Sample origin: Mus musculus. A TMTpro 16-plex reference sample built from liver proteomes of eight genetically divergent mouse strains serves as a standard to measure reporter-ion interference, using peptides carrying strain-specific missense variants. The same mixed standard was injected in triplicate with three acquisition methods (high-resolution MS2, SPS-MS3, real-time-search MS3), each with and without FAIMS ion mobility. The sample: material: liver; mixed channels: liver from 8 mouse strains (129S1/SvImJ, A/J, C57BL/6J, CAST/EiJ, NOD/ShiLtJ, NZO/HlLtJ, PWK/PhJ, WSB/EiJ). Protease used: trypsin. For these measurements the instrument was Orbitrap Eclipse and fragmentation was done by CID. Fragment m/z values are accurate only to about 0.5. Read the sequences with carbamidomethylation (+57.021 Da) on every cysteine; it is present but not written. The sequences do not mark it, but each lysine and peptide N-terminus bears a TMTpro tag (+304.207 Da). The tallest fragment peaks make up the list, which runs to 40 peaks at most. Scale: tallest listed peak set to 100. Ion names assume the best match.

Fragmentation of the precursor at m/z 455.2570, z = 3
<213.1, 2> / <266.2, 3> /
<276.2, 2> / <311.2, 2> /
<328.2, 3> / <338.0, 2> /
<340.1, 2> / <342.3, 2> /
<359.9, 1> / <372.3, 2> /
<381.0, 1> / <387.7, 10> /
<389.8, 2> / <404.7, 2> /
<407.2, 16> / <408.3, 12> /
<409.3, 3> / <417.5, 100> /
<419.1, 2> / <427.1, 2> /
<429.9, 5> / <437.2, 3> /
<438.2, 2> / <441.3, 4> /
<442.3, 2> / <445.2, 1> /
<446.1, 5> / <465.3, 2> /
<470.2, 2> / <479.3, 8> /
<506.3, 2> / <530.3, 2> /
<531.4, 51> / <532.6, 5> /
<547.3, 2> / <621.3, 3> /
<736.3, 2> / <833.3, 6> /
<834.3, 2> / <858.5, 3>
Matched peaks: [(407.2, "y(3)"), (506.3, "y(4)"), (621.3, "y(5)"), (311.2, "y(5)(2+)"), (736.3, "y(6)"), (833.3, "y(7)"), (417.5, "y(7)(2+)"), (531.4, "b(2)"), (858.5, "b(5)"), (429.9, "b(5)(2+)"), (479.3, "b(6)(2+)"), (470.2, "b(6)-H2O(2+)"), (834.3, "y(7) isotope")]
Match: LIPDDVMTR (0.99)
Modified residues: only the fixed ones | Molecular formula: C53[13C]7H103N13[15N]2O18S | Monoisotopic mass: 1362.7502 Da | Error: -0.7 ppm | Share of listed intensity explained: 72% | Bond coverage: 5 of 8 | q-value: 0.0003 | Protein's organism: Mus musculus | Measured neutral mass: 1362.749 Da